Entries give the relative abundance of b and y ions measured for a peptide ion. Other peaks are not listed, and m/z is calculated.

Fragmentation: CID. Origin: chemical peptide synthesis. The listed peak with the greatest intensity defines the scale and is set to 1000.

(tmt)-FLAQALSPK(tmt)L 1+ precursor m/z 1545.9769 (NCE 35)
489.360(20) y2+
490.323(110) b2+
561.360(150) b3+
586.413(710) y3+
673.445(380) y4+
689.418(400) b4+
760.456(590) b5+
786.529(160) y5+
857.566(170) y6+
873.540(660) b6+
960.572(1000) b7+
985.624(100) y7+
1056.661(150) y8+
1057.624(30) b8+
1169.745(170) y9+
1414.882(670) b9+

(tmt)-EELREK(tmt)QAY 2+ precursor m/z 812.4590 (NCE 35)
359.213(140) b1+
443.745(20) b5++
488.255(220) b2+
512.293(20) y6++
568.835(560) y7++
601.339(90) b3+
622.374(240) b6++
633.356(560) y8++
686.403(470) b7++
721.922(1000) b8++
738.435(320) y4+
757.441(130) b4+
867.477(170) y5+
886.483(190) b5+
1023.578(50) y6+
1136.662(240) y7+
1243.741(20) b6+
1265.705(90) y8+

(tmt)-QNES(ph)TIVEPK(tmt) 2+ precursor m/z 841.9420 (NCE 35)
358.229(50) b1+
376.276(120) y1+
472.272(100) b2+
473.328(1000) y2+
541.788(10) y7++
601.314(140) b3+
602.371(200) y3+
701.440(180) y4+
814.524(110) y5+
915.571(190) y6+
982.444(90) b6+
1081.513(190) b7+
1082.570(120) y7+
1210.555(500) b8+
1211.612(180) y8+
1307.608(20) b9+
1325.655(20) y9+

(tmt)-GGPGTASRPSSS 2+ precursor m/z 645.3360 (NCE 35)
287.192(77) b1+
344.213(200) b2+
346.172(15) y7++
377.167(200) y4+
396.696(62) y8++
425.207(77) y9++
441.266(31) b3+
457.256(1000) b8++
473.733(31) y10++
498.287(123) b4+
502.244(46) y11++
505.783(77) b9++
533.268(185) y5+
549.299(662) b10++
592.815(169) b11++
599.335(600) b5+
620.300(123) y6+
670.372(246) b6+
691.337(92) y7+
757.404(123) b7+
792.385(62) y8+
849.406(62) y9+
913.505(108) b8+
946.459(215) y10+
1003.480(108) y11+

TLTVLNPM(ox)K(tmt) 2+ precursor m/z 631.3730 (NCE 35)
215.139(10) b2+
316.187(20) b3+
367.707(40) y4++
376.276(90) y1+
415.255(50) b4+
424.249(30) y5++
473.783(60) y6++
523.311(30) y2+
524.307(210) y7++
528.339(120) b5+
580.849(50) y8++
620.364(1000) y3+
642.382(80) b6+
734.407(550) y4+
739.435(20) b7+
847.491(230) y5+
886.470(30) b8+
946.559(30) y6+
1047.607(20) y7+

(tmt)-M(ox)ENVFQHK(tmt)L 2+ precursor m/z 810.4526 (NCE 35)
377.206(40) b1+
489.360(240) y2+
506.248(80) b2+
557.832(20) y7++
620.291(60) b3+
626.419(250) y3+
719.360(180) b4+
744.905(1000) b8++
754.477(490) y4+
866.428(90) b5+
901.546(240) y5+
994.487(130) b6+
1000.614(70) y6+
1114.657(240) y7+
1131.545(110) b7+
1243.700(80) y8+

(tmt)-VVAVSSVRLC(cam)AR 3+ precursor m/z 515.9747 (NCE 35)
175.119(170) y1+
246.156(40) y2+
329.239(180) b1+
338.190(10) y5++
387.724(60) y6++
406.187(120) y3+
428.307(160) b2+
431.240(50) y7++
474.756(90) y8++
499.344(720) b3+
519.271(50) y4+
524.290(50) y9++
559.809(170) y10++
570.869(40) b9++
598.413(350) b4+
609.343(550) y11++
650.884(450) b10++
675.372(20) y5+
685.445(230) b5+
686.403(1000) b11++
772.477(80) b6+
774.440(20) y6+
871.545(20) b7+
1217.678(10) y11+

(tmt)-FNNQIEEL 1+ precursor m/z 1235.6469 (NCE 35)
377.239(20) b1+
491.282(70) b2+
605.324(130) b3+
733.383(560) b4+
846.467(490) b5+
975.510(660) b6+
1104.552(1000) b7+